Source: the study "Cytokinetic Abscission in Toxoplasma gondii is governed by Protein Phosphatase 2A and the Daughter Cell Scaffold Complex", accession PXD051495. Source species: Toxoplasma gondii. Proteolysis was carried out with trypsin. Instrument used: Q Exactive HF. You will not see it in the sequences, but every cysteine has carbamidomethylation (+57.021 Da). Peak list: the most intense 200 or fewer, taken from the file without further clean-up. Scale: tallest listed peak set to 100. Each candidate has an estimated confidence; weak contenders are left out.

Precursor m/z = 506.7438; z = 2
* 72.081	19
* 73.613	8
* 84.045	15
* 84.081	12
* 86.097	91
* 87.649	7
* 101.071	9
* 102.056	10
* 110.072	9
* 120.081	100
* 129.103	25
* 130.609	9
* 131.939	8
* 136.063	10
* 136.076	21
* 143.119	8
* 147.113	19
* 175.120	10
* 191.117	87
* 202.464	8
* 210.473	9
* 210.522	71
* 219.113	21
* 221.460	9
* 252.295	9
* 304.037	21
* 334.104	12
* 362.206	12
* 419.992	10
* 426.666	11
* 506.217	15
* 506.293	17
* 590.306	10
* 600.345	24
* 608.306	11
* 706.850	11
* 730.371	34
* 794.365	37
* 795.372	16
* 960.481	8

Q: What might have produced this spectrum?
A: {"AFGEM[Oxidation]VSQK": "95%"}

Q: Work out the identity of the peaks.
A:
* 72.081 = immonium V
* 84.045 = immonium E-H2O
* 84.081 = immonium K-NH3
* 101.071 = immonium Q
* 102.056 = immonium E
* 120.081 = immonium F
* 129.103 = y1-H2O
* 147.113 = y1
* 191.117 = a2
* 219.113 = b2
* 362.206 = y3
* 590.306 = y5-H2O
* 608.306 = y5
* 730.371 = y7-CH4SO
* 794.365 = y7
* 795.372 = y7 isotope

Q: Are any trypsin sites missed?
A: No.

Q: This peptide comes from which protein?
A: MAG1 (MAG1, S8F4K6), residues 313 to 321.

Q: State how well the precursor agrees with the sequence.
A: The m/z should be 506.7420 in theory, so the error is +3.5 ppm.

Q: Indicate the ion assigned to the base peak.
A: The annotation at m/z 120.081 is immonium F, which stands for the immonium ion of phenylalanine.